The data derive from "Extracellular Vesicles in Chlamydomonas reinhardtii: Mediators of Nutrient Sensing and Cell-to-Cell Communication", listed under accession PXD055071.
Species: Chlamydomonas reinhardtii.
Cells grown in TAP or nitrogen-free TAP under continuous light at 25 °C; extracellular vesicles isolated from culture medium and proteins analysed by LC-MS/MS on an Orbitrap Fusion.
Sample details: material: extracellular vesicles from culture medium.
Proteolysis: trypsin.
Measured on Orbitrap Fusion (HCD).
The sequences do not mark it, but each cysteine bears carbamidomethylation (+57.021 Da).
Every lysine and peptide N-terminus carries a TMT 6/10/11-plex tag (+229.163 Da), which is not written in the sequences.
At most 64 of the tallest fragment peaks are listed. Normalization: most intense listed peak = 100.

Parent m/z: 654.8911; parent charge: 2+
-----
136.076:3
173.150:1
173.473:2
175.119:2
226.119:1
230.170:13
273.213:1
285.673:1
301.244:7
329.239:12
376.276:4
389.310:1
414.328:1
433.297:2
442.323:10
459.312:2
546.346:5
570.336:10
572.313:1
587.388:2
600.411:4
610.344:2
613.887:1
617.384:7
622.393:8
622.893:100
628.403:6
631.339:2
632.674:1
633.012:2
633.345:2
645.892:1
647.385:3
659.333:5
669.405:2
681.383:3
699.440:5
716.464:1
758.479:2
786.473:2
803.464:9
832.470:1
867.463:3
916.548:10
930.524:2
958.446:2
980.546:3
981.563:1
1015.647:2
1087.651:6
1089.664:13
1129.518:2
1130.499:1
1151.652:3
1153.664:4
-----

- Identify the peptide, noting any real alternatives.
  VLWASM[Oxidation]K - 99%

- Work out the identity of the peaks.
    622.893 precursor-CH4SO^2
  230.170 intact tag
  329.239 b1
  442.323 b2
  916.548 y6-CH4SO
  803.464 y5-CH4SO
  301.244 a1
  617.384 y4-CH4SO
  628.403 b3
  699.440 b4
  546.346 y3-CH4SO
  376.276 y1
  600.411 a3
  980.546 y6
  867.463 y5
  681.383 y4
  786.473 b5
  459.312 y2-CH4SO
  758.479 a5
  610.344 y3
  414.328 a2
  645.892 precursor-H2O^2